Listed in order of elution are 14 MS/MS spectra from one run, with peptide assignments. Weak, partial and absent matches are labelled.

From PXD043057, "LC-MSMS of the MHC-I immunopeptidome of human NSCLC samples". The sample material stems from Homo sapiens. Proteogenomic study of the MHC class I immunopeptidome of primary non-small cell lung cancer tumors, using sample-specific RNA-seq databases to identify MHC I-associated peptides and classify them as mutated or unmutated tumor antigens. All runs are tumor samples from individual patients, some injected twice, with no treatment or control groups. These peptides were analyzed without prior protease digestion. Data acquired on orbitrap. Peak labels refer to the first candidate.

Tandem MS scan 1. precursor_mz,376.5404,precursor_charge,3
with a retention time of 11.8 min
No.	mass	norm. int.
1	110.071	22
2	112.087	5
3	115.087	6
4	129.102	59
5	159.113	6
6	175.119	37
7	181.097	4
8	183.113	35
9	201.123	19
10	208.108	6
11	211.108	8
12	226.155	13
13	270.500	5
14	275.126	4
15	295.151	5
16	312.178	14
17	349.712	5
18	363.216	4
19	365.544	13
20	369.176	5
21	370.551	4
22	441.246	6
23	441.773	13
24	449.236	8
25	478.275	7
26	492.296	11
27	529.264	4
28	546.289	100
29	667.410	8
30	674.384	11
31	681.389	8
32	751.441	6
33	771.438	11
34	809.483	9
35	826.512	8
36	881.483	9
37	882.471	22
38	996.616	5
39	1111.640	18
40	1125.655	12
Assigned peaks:
mz,ion
110.071,immonium H
112.087,immonium R-NH3
175.119,y1
201.123,a2
211.108,b2-H2O
226.155,internal PK
275.126,internal HH
295.151,y2-NH3
312.178,y2
363.216,internal KPH
449.236,y3
529.264,y4-NH3
546.289,y4
674.384,y5
771.438,y6
882.471,y7-NH3
Best candidate: EVQPKPHHR
Chance of being right: 99%

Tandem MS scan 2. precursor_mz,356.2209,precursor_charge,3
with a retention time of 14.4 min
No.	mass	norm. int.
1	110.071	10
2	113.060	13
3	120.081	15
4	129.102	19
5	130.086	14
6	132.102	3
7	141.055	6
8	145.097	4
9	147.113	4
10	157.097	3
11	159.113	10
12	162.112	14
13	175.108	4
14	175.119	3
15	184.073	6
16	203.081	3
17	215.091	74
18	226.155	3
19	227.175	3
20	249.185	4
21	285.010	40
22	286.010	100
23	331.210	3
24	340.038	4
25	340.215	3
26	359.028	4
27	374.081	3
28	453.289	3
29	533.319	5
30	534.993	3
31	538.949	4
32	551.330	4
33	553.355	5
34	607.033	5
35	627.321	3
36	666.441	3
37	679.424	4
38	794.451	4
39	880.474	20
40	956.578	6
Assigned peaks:
mz,ion
110.071,immonium H
129.102,y1-H2O
130.086,y1-NH3
147.113,y1
453.289,y7-NH3 2+
553.355,y4
666.441,y5
Best candidate: GSQKIHLRK
Chance of being right: 90%

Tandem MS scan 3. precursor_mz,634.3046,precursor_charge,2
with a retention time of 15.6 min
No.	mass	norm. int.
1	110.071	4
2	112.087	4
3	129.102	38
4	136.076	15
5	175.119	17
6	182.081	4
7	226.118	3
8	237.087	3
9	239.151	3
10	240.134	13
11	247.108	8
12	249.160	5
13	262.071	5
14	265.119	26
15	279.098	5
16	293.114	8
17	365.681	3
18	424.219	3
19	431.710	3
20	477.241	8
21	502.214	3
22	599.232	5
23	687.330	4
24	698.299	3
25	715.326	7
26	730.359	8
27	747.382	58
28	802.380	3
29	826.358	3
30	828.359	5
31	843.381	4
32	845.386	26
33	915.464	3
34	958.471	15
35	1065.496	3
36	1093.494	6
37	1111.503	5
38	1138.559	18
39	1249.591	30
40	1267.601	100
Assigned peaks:
mz,ion
112.087,immonium R-NH3
136.076,immonium Y
175.119,y1
265.119,a2
293.114,b2
365.681,y6-NH3 2+
431.710,y7 2+
477.241,y4
730.359,y6-NH3
747.382,y6
845.386,y7-NH3
958.471,y8-NH3
1065.496,a9
1093.494,b9
1138.559,y9
1267.601,parent
Best candidate: EYIDNRSSQR
Chance of being right: 99%
Further peaks fit a co-eluting peptide: KEEDNVQKNY (2+), giving y1 182.081, y3 424.219, b4 502.214, b6 715.326, b7 843.381

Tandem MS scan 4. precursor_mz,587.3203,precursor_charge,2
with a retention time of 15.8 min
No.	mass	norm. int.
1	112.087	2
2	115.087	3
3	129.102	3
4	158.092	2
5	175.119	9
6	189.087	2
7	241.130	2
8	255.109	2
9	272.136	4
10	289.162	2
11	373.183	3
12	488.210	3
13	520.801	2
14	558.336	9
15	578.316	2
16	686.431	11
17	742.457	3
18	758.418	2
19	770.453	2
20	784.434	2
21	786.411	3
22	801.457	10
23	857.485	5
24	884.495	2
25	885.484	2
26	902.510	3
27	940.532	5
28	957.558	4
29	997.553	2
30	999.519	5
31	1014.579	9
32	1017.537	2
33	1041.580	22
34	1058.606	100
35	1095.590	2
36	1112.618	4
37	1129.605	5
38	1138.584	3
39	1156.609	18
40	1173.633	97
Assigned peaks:
mz,ion
112.087,immonium R-NH3
158.092,y1-NH3
175.119,y1
189.087,a2
272.136,y2-NH3
289.162,y2
373.183,b3
488.210,b4
520.801,y9-H2O 2+
558.336,y5
578.316,parent-H2O 2+
686.431,y6
758.418,a7
784.434,y7-NH3
786.411,b7
801.457,y7
857.485,a8
885.484,b8
940.532,y8-NH3
957.558,y8
999.519,b9
1041.580,y9-NH3
1058.606,y9
1173.633,parent
Best candidate: DTRDKGLVNR
Chance of being right: 99%

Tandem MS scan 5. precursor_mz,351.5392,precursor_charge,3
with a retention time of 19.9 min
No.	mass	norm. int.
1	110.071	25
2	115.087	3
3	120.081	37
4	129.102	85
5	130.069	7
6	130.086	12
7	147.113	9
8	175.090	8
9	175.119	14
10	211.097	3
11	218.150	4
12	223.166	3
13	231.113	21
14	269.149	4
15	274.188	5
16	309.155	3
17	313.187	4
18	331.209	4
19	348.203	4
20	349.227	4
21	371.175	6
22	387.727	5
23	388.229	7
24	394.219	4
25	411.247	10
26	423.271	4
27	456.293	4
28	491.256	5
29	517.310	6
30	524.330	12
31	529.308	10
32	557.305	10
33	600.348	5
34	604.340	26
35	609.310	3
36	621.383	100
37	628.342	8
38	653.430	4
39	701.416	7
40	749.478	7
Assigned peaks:
mz,ion
110.071,immonium H
175.090,a2
175.119,y1
274.188,y2
348.203,internal PLH
394.219,y3-NH3
411.247,y3
524.330,y4
621.383,y5
749.478,y6
Best candidate: MATKPLHVR
Chance of being right: 99%

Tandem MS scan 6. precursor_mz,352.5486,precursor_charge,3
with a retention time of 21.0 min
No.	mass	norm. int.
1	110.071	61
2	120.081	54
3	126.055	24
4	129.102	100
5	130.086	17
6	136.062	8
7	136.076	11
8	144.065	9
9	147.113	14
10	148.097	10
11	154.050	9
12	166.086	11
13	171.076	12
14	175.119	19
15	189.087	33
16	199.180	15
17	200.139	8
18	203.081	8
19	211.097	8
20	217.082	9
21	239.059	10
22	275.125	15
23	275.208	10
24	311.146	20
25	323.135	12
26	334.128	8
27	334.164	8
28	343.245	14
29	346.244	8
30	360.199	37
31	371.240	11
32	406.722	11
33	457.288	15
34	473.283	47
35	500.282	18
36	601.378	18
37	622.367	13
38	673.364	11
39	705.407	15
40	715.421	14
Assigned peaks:
mz,ion
175.119,y1
199.180,a2
360.199,y3
406.722,y7-NH3 2+
473.283,y4
601.378,y5
715.421,y6
Best candidate: LINNKIANR
Chance of being right: 99%

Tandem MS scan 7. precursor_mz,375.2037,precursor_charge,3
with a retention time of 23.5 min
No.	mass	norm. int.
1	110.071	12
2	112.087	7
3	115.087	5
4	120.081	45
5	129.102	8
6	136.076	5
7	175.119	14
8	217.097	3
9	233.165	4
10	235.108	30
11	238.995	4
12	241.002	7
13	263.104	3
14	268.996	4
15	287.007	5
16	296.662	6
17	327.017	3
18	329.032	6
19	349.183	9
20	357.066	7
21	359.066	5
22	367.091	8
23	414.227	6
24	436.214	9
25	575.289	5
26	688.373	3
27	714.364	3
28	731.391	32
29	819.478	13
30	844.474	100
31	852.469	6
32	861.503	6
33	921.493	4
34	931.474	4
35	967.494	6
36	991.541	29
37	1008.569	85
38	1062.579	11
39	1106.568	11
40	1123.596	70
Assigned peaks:
mz,ion
112.087,immonium R-NH3
120.081,immonium F
175.119,y1
235.108,a2
263.104,b2
296.662,y5 2+
349.183,y3
436.214,y4
575.289,y5-NH3
731.391,y6-NH3
844.474,y7-NH3
861.503,y7
931.474,b8-H2O
991.541,y8-NH3
1008.569,y8
1123.596,parent
Best candidate: DFLRRSSSR
Chance of being right: 99%

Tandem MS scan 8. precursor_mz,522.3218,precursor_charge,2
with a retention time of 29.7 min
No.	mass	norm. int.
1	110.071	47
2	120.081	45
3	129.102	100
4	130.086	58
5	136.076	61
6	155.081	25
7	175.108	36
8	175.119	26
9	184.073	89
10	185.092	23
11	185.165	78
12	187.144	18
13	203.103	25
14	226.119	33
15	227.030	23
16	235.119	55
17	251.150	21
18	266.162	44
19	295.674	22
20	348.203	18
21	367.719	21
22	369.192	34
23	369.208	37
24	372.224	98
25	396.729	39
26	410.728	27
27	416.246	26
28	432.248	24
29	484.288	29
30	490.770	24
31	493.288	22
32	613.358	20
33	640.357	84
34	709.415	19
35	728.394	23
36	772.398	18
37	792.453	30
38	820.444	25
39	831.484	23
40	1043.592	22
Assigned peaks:
mz,ion
110.071,immonium H
185.165,a2
367.719,y6 2+
416.246,y7 2+
484.288,y4
831.484,y7
Best candidate: VIPHIHKSL
Chance of being right: 90%

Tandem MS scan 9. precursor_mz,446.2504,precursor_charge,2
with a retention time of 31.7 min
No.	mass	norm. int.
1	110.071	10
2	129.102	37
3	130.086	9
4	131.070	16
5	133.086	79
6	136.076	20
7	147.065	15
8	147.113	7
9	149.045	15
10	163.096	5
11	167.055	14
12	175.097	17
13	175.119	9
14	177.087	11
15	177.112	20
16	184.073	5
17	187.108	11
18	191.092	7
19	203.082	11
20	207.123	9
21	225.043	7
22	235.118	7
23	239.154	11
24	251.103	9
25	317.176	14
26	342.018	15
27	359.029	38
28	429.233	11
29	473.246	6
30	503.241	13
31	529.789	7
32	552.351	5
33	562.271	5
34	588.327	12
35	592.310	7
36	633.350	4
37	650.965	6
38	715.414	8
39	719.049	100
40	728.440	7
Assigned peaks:
mz,ion
136.076,immonium Y
177.087,y2
552.351,b6
715.414,b7
Best candidate: KPLGVGYSA
Chance of being right: 90%

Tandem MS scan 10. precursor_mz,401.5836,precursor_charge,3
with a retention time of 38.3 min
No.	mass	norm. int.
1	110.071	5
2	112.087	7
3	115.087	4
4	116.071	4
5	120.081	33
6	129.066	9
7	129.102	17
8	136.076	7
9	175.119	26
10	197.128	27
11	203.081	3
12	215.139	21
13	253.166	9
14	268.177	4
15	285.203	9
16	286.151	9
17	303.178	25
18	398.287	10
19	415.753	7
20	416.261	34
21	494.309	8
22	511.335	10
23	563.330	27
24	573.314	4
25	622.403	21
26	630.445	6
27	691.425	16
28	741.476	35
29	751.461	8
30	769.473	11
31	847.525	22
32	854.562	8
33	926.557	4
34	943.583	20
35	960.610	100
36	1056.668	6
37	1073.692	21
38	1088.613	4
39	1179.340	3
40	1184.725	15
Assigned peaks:
mz,ion
112.087,immonium R-NH3
120.081,immonium F
175.119,y1
215.139,a2
285.203,internal RK
286.151,y2-NH3
303.178,y2
398.287,internal LRK
415.753,y6-NH3 2+
416.261,y3
494.309,b4-H2O
563.330,y4
622.403,b5-H2O
691.425,y5
769.473,b6-H2O
847.525,y6
943.583,y7-NH3
960.610,y7
1056.668,y8-NH3
1073.692,y8
Best candidate: EILRKFIQR
Chance of being right: 99%

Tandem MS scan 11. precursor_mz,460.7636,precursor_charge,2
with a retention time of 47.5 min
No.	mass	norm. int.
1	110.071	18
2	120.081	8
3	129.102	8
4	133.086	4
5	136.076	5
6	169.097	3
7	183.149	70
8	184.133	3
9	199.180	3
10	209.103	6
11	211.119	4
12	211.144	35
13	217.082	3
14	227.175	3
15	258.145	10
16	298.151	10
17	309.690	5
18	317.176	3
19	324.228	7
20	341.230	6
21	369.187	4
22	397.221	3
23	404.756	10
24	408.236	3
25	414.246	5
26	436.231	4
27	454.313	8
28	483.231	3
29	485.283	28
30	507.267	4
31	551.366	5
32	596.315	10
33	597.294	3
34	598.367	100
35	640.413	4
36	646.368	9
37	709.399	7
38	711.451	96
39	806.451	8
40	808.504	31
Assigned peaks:
mz,ion
110.071,immonium H
183.149,a2
209.103,y2-H2O
211.144,b2
298.151,y3
324.228,b3
597.294,y6
Best candidate: IPLGELAAH
Chance of being right: 70%
Runners-up: something else - 30%
Further peaks fit a co-eluting peptide: LPLLNAHAA (2+), giving y4 369.187, y5 483.231, y6 596.315, y7 709.399, y8 806.451

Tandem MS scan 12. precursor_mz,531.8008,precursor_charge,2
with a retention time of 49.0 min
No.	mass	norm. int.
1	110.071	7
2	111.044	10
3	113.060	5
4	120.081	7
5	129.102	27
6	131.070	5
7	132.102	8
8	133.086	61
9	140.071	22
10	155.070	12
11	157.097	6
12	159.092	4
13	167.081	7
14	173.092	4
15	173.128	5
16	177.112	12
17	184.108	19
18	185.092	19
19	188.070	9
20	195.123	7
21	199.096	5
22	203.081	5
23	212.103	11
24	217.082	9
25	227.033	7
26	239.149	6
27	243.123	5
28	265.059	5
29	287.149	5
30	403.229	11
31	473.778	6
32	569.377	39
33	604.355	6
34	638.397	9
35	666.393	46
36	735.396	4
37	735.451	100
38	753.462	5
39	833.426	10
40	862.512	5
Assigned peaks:
mz,ion
120.081,immonium F
132.102,y1
173.092,a2
862.512,y7
Best candidate: AEDIFRKAL
Chance of being right: 90%

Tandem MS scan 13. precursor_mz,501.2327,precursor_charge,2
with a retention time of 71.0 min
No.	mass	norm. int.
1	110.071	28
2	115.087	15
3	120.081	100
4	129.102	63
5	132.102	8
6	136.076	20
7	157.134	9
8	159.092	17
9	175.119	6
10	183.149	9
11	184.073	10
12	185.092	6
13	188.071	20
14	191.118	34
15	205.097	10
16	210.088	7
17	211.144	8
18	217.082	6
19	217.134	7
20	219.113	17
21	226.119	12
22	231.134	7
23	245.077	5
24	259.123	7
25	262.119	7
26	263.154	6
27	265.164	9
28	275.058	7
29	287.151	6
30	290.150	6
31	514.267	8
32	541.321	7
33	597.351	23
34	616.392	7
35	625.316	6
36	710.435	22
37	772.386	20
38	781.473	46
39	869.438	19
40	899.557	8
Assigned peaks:
mz,ion
159.092,immonium W
205.097,y1
217.082,a2
245.077,b2
262.119,y2
Best candidate: DEADPLVGW
Chance of being right: 90%

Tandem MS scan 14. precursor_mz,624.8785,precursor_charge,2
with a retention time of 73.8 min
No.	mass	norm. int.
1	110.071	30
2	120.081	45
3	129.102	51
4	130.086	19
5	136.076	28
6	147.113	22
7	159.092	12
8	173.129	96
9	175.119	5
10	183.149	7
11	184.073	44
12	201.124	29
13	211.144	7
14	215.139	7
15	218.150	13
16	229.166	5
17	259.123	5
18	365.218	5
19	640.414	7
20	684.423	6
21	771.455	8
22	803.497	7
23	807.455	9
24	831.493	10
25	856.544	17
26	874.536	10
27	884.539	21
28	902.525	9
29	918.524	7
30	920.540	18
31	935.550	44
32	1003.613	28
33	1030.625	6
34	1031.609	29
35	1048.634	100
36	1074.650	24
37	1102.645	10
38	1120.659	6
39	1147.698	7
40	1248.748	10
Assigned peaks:
mz,ion
120.081,immonium F
129.102,y1-H2O
130.086,y1-NH3
147.113,y1
173.129,a2
201.124,b2
218.150,y2
365.218,y3
640.414,b6
771.455,b7
856.544,a8
884.539,b8
918.524,y8-NH3
935.550,y8
1003.613,a9
1031.609,b9
1048.634,y9
1074.650,a10
1102.645,b10
1147.698,y10
1248.748,parent
Best candidate: TVLGLRMLFAK
Chance of being right: 99%